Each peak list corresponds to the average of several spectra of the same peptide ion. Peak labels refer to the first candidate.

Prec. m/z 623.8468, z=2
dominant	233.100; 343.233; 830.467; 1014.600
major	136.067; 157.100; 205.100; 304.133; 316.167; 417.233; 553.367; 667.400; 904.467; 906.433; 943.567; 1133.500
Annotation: 343.233 [y3], 553.367 [y5], 667.400 [y6], 830.467 [y7], 943.567 [y8], 1014.600 [y9], 233.100 [b2], 304.133 [b3], 417.233 [b4], 904.467 [b8], 205.100 [a2], 316.167 [MAL internal]
Assignment: TMALYNPIPVK
Match confidence: 0.99
Other candidates: none
Modified residues: none | Bonds covered: 6 of 10

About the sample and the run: This one is from Rattus norvegicus. Dissociation method: CID.